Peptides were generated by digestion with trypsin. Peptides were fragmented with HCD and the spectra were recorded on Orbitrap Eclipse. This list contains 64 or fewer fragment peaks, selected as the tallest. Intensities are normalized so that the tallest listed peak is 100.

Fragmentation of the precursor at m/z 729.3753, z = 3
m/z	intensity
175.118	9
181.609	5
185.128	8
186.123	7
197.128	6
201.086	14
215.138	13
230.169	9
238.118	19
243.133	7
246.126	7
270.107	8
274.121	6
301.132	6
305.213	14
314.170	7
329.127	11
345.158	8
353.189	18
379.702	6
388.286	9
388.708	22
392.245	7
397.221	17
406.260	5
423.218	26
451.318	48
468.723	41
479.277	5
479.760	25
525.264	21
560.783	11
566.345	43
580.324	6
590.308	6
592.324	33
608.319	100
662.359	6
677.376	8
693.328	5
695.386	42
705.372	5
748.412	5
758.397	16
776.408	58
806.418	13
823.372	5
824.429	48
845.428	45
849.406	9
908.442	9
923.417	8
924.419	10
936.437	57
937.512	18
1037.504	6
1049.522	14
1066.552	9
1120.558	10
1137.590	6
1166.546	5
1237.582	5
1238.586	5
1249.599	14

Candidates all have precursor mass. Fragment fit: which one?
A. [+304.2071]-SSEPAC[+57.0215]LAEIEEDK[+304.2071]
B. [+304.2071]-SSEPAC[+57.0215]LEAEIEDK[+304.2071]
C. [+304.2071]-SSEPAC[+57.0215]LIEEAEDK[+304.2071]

Option A. Match counts for b and y ions: 16 for A, 13 for B and 11 for C.

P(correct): 99%
Peaks accounted for: internal-LA = 185.128, internal-AE = 201.086, internal-EI-CO = 215.138, internal-EI = 243.133, internal-C[+57.0215]L-CO = 246.126, internal-C[+57.0215]L = 274.121, cleaved tag = 305.213, internal-LAE = 314.170, internal-PAC[+57.0215] = 329.127, internal-AC[+57.0215]L = 345.158, b1 = 392.245, y1 = 451.318, b2 = 479.277, y6-NH3²⁺ = 525.264, y7-NH3²⁺ = 560.783, y2 = 566.345, a3 = 580.324, b3-H2O = 590.308, b3 = 608.319, y3-H2O = 677.376, y3 = 695.386, b4 = 705.372, a5 = 748.412, b5-H2O = 758.397, b5 = 776.408, y4-H2O = 806.418, y4 = 824.429, a6 = 908.442, b6 = 936.437, y5 = 937.512, b7 = 1049.522, y6 = 1066.552, b8 = 1120.558, y7 = 1137.590, b9 = 1249.599